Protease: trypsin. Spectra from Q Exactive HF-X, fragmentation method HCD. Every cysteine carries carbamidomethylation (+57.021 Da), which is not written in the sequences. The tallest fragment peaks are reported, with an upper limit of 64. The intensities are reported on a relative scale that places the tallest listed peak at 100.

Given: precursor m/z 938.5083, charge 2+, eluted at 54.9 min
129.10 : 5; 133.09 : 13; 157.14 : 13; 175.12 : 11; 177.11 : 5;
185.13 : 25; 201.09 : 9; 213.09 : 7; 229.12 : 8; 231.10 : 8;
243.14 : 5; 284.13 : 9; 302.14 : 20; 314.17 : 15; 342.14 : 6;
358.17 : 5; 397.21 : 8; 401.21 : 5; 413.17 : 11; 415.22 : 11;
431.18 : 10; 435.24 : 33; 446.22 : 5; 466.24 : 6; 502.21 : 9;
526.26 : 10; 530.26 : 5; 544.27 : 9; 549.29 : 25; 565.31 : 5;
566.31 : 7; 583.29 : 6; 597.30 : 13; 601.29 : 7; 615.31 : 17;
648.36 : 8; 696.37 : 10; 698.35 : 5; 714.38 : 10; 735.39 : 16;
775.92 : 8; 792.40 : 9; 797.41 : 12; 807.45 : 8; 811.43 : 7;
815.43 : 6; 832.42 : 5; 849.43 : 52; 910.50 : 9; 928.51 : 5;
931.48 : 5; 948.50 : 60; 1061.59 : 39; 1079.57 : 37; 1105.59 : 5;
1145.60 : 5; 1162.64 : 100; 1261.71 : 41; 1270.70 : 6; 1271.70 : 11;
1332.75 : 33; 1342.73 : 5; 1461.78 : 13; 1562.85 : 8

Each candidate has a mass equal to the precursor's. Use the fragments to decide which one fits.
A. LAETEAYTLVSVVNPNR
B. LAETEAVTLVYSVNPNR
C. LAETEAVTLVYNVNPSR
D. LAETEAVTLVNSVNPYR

Answer: D (LAETEAVTLVNSVNPYR). Tally of matched b and y ions: 10 for A, 17 for B, 17 for C and 21 for D.

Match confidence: confident, 99%
Annotated peaks:
| m/z | ion |
|---|---|
| 175.12 | y1 |
| 435.24 | y3 |
| 549.29 | y4 |
| 648.36 | y5 |
| 735.39 | y6 |
| 849.43 | y7 |
| 948.50 | y8 |
| 1061.59 | y9 |
| 1162.64 | y10 |
| 1261.71 | y11 |
| 1332.75 | y12 |
| 1461.78 | y13 |
| 1562.85 | y14 |
| 185.13 | b2 |
| 314.17 | b3 |
| 415.22 | b4 |
| 544.27 | b5 |
| 615.31 | b6 |
| 714.38 | b7 |
| 815.43 | b8 |
| 928.51 | b9 |
| 931.48 | y8-17 |
| 1145.60 | y10-17 |
| 397.21 | b4-18 |
| 526.26 | b5-18 |
| 597.30 | b6-18 |
| 696.37 | b7-18 |
| 797.41 | b8-18 |
| 910.50 | b9-18 |
| 157.14 | a2 |
| 201.09 | internal AE |
| 213.09 | internal ET-18 |
| 231.10 | internal ET |
| 284.13 | internal AET-18 |
| 302.14 | internal AET |
| 401.21 | internal TEAV |
| 431.18 | internal AETE |